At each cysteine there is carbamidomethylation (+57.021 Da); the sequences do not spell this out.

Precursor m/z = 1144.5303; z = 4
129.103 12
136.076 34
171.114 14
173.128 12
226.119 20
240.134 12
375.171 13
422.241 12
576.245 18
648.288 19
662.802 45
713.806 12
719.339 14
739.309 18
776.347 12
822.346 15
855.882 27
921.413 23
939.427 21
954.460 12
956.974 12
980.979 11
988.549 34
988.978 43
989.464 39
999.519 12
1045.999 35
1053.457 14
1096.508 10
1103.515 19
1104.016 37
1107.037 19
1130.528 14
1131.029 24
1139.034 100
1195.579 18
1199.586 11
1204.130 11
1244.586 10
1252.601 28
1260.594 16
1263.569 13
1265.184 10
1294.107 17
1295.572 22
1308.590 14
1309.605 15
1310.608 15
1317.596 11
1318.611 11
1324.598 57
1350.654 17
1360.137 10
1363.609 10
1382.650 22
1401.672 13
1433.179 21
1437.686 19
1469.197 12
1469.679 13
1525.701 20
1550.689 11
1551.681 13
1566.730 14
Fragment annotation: -
Potential peptides: no confident match

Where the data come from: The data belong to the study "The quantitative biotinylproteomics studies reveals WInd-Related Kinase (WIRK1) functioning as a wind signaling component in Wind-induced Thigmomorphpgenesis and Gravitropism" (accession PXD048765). The sample comes from Arabidopsis thaliana. Experimental condition: material: aerial parts; treatment: wind 4 m/s for 5 min; genotype: MKK1-TurboID transgenic. Instrument | Orbitrap Fusion Lumos.